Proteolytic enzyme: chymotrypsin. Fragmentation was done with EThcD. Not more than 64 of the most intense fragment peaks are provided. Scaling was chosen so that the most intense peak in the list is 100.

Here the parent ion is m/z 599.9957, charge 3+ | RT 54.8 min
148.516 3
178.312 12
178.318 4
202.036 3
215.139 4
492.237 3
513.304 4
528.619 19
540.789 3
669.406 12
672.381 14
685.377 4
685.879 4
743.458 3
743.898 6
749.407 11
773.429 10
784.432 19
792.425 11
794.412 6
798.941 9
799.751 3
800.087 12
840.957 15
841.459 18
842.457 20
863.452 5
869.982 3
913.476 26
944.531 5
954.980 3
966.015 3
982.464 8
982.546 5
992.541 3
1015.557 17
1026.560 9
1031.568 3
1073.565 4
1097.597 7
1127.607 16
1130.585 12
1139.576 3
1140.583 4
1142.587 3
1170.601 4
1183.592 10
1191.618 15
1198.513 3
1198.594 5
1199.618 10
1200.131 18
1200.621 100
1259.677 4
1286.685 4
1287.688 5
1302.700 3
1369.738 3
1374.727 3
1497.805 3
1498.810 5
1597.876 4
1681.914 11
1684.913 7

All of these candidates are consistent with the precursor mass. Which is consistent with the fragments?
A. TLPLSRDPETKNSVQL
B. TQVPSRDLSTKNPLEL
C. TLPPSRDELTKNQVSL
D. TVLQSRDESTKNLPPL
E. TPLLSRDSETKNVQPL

TLPPSRDELTKNQVSL (C). Matched b, y, c and z ions by option: 14 for A, 2 for B, 23 for C, 4 for D and 7 for E.

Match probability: 0.99
Assignments: c8 (913.48), c15^2 (842.46), y14^3 (528.62), c7 (784.43), z15^2 isotope (841.46), z9 (1015.56), c10 (1127.61), z15^2 (840.96), z6 (672.38), c6 (669.41), z10 (1130.59), y14^2 (792.43), z15+1 (1681.91), c13^2 (749.41), z7 (773.43), c9 (1026.56), c14^2 (798.94), y13^2 (743.90), c13 isotope (1498.81), z11+1 (1287.69), z11 (1286.69), b2 (215.14), c5 (513.30), c12^2 isotope (685.88), c12^2 (685.38), y11 (1302.70), y9 (1031.57), c13 (1497.81), c12 (1369.74), z12+1 (1374.73)